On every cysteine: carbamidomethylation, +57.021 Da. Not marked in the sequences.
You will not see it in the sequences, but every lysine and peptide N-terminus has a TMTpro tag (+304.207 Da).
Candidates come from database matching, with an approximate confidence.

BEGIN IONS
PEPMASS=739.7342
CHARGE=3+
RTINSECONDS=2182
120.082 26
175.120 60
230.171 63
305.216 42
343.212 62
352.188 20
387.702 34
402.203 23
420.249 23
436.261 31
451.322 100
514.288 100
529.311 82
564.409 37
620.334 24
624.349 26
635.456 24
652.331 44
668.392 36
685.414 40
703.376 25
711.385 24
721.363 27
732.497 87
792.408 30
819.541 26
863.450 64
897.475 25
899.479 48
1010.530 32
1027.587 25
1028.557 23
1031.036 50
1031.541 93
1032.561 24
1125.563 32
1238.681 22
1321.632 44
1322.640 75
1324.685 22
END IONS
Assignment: DEATAAVIDLNDRPIGSR, 90%
Modifications: only the fixed ones
Molecular formula: C87[13C]7H158N26[15N]2O33
Calculated mass: 2216.1722 Da
Share of listed intensity explained: 40%
Cleavages seen: 8 of 17
Neutral mass: 2216.181 Da
Peaks accounted for:
y1 175.120
tag ion 305.216
y6^2+ 343.212
b1 420.249
y9^2+ 514.288
y5 529.311
y6-17 668.392
y6 685.414
b4 721.363
b5 792.408
b6 863.450
y17^2+ 899.479
y9-17 1010.530
y10-17 1125.563

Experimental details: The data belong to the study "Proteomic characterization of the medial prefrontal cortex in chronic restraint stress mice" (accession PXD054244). The sample analysed here came from Mus musculus. Sample conditions: material: medial prefrontal cortex. Proteolysis: trypsin. The instrument was Orbitrap Fusion Lumos.